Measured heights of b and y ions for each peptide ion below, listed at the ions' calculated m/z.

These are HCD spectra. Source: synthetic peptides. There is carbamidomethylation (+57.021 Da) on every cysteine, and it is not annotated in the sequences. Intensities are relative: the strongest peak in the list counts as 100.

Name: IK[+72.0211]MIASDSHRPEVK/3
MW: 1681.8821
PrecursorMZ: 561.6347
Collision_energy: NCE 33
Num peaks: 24
147.113 25 y1
246.181 20 y2
314.207 52 b2
383.222 4 y6 2+
426.738 12 y7 2+
445.248 25 b3
472.277 14 y4
484.251 3 y8 2+
527.767 14 y9 2+
528.263 10 b9 2+
563.286 43 y10 2+
619.828 47 y11 2+
628.378 10 y5
629.369 2 b5
685.348 100 y12 2+
719.361 5 b12 2+
765.437 9 y6
785.406 43 y13 2+
852.469 15 y7
967.496 9 y8
1054.528 27 y9
1055.519 10 b9
1125.565 41 y10
1238.649 10 y11

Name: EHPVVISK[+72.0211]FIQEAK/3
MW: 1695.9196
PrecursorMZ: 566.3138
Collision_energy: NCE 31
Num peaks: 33
147.113 15 y1
174.100 1 y3 2+
218.150 20 y2
232.119 1 b4 2+
267.109 29 b2
294.671 4 y5 2+
338.195 1 b6 2+
347.193 15 y3
364.162 2 b3
368.205 3 y6 2+
381.711 1 b7 2+
463.230 18 b4
475.251 27 y4
481.769 2 b8 2+
511.779 3 y8 2+
562.298 42 b5
568.322 1 y9 2+
588.335 35 y5
611.845 1 b10 2+
675.382 23 b6
675.874 1 b11 2+
715.916 1 y12 2+
735.404 48 y6
762.414 7 b7
775.914 1 b13 2+
784.446 100 y13 2+
935.520 8 y7
962.531 8 b8
1022.552 13 y8
1109.599 6 b9
1135.636 2 y9
1222.683 1 b10
1234.704 1 y10

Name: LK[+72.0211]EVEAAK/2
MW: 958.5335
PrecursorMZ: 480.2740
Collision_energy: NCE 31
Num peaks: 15
147.113 100 y1
218.150 12 y2
259.153 2 y5 2+
289.187 13 y3
314.207 23 b2
323.674 2 y6 2+
418.230 10 y4
423.732 14 y7 2+
443.250 10 b3
517.298 18 y5
542.318 1 b4
646.341 58 y6
671.361 2 b5
742.398 2 b6
846.457 35 y7

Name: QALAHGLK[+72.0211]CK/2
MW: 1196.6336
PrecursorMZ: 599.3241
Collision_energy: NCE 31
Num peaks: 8
147.113 100 y1
200.103 22 b2
313.187 34 b3
407.716 2 y6 2+
535.295 51 y9 2+
677.365 13 y5
814.424 10 y6
891.505 19 b8

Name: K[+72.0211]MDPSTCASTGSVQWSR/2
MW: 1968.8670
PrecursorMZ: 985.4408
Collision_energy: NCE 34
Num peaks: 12
175.119 40 y1
262.151 23 y2
332.164 43 b2
447.191 100 b3
448.230 35 y3
576.289 32 y4
675.357 11 y5
762.389 12 y6
819.411 48 y7
920.458 53 y8
1007.490 99 y9
1078.528 83 y10

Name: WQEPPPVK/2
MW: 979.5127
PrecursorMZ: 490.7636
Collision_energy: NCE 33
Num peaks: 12
147.113 20 y1
246.181 3 y2
269.173 4 y5 2+
315.145 14 b2
343.234 17 y3
440.287 57 y4
444.188 3 b3
537.340 100 y5
541.241 3 b4
638.293 2 b5
666.382 10 y6
794.441 9 y7

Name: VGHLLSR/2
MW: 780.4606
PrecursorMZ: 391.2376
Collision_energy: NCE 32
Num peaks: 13
175.119 28 y1
262.151 11 y2
294.156 34 b3
304.182 1 b6 2+
313.193 100 y5 2+
341.703 70 y6 2+
375.235 44 y3
407.240 7 b4
488.319 72 y4
520.324 4 b5
607.356 1 b6
625.378 9 y5
682.399 16 y6

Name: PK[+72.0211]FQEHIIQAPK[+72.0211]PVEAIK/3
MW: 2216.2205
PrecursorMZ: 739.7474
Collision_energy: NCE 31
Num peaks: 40
147.113 22 y1
260.197 8 y2
287.155 1 b4 2+
298.176 36 b2
328.703 1 y6 2+
331.234 7 y3
351.676 1 b5 2+
420.206 100 b6 2+
445.245 5 b3
460.277 4 y4
476.748 65 b7 2+
477.287 23 y8 2+
512.805 10 y9 2+
533.290 31 b8 2+
559.345 1 y5
573.303 3 b4
597.319 41 b9 2+
632.838 16 b10 2+
633.377 1 y11 2+
656.398 47 y6
702.346 16 b5
781.422 8 b12 2+
829.949 2 b13 2+
839.405 26 b6
856.514 2 y7
879.483 9 b14 2+
944.004 1 b15 2+
952.489 16 b7
953.567 53 y8
960.533 5 y16 2+
979.523 1 b16 2+
1024.604 16 y9
1060.591 6 y17 2+
1065.573 9 b8
1152.662 12 y10
1193.631 3 b9
1264.668 8 b10
1265.746 21 y11
1378.830 1 y12
1561.837 2 b12